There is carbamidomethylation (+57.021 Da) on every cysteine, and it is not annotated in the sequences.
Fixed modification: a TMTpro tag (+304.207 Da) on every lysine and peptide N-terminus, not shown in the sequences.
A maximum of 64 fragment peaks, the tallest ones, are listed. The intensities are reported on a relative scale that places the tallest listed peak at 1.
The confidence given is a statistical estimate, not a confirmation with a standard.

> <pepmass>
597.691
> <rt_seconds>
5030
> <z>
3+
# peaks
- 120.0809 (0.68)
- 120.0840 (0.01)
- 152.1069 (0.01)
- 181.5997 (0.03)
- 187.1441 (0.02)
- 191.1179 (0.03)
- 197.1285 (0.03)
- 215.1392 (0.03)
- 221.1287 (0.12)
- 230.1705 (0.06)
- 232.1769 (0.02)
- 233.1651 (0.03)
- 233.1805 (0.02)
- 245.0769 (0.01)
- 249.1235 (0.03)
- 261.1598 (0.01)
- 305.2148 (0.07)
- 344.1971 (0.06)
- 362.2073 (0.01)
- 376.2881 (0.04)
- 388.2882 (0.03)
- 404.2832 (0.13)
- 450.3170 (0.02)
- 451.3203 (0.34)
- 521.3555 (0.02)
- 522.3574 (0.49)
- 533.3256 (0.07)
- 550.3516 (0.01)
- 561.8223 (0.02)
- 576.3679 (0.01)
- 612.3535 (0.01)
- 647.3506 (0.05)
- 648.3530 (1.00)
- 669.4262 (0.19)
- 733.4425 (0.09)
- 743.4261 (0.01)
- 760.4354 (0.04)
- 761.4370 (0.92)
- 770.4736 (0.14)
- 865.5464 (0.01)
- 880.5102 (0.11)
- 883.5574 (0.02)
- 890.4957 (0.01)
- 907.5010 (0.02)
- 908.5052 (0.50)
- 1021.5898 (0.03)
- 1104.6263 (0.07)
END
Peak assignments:
120.08  imm(F)
187.14  LT-CO internal
197.13  LT-H2O internal
215.14  LT internal
221.13  TF-CO internal
233.17  LF-CO internal
245.08  ED internal
249.12  TF internal
261.16  LF internal
305.21  tag ion
344.20  FLT-H2O internal
362.21  FLT internal
376.29  a1
404.28  b1
451.32  y1
522.36  y2
533.33  b2
648.35  b3
669.43  y3
733.44  a4
743.43  b4-H2O
761.44  b4
770.47  y4
865.55  y5-H2O
880.51  a5
883.56  y5
890.50  b5-H2O
908.51  b5
1021.59  b6
1104.63  b7-H2O
Candidate: VEDLFLTFAK (secure, 99%)
Modifications: only the fixed ones
Formula: C73[13C]14H137N13[15N]4O22
Calculated mass: 1790.0475 Da
Protein's organism: Mus musculus
Measured neutral mass: 1790.051 Da

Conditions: In terms of species, the sample is from Mus musculus. The study develops a luminescence-based high-throughput assay for GLUT4 translocation and identifies a small-molecule insulin sensitizer that acts through Unc119 proteins, independently of PPAR. Proteomics samples were TMTpro 16-plex labelled, pooled and fractionated, so each run holds a mix of conditions. Conditions of this sample: multiplex: pooled TMTpro-16plex channels of mixed experimental conditions. Digestion: trypsin. The mass spectrometer used was Orbitrap Eclipse, with HCD as the fragmentation method.